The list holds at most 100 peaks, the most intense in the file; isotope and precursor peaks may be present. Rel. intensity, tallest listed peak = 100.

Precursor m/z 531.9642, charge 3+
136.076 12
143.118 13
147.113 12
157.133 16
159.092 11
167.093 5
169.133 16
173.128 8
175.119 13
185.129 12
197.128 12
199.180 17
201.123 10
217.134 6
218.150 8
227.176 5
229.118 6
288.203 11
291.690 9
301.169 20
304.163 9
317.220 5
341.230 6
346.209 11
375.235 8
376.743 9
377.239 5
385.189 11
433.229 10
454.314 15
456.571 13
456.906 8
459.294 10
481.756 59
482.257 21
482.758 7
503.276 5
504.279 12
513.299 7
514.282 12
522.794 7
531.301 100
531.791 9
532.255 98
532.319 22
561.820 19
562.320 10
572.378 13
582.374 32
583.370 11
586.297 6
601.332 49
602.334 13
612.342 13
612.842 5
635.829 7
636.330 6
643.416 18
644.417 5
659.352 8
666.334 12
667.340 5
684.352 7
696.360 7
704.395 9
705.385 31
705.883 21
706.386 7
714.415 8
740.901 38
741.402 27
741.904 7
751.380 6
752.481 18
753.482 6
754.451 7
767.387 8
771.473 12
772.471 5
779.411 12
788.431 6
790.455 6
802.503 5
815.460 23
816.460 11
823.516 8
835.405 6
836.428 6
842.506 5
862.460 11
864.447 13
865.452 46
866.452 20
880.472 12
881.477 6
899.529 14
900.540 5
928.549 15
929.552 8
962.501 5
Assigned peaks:
| m/z | ion |
|---|---|
| 175.119 | y1 |
| 288.203 | y2 |
| 375.235 | y3 |
| 504.279 | y4 |
| 601.332 | y5 |
| 301.169 | y5++ |
| 714.415 | y6 |
| 815.460 | y7 |
| 928.549 | y8 |
| 561.820 | y9++ |
| 612.342 | y10++ |
| 705.385 | y11++ |
| 740.901 | y12++ |
| 185.129 | b2 |
| 666.334 | b5 |
| 880.472 | b7 |
| 862.460 | b7-H2O |
| 157.133 | a2 |
| 159.092 | imm W |
| 562.320 | y9++ isotope |
| 602.334 | y5 isotope |
| 612.842 | y10++ isotope |
| 667.340 | b5 isotope |
| 705.883 | y11++ isotope |
| 706.386 | y11++ 2nd isotope |
| 741.402 | y12++ isotope |
| 741.904 | y12++ 2nd isotope |
| 816.460 | y7 isotope |
| 881.477 | b7 isotope |
| 929.552 | y8 isotope |
Proposed peptides:
#1 IAWTH[Carbamidomethyl]ITIPESLR 0.90
Mods: carbamidomethylation on H5 | Molecular formula: C73H116N20O20 | Calculated mass: 1592.8675 Da | Precursor mass error: +2.1 ppm | Share of listed intensity explained: 32% | Bond coverage: 12 of 12 | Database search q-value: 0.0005 | Protein match: Toll-interacting protein (TOLLIP, Q9H0E2)

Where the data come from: Sample: Homo sapiens. Recorded for this sample: strain: HEK-293T; material: cells; genotype: Flag empty vector; treatment: anti-Flag immunoprecipitation; time: 48 h after transfection; extract: Flag M2-agarose pull-down, SDS-PAGE. Cleavage enzyme: trypsin. Spectra were acquired by HCD fragmentation; the instrument was Orbitrap Fusion Lumos.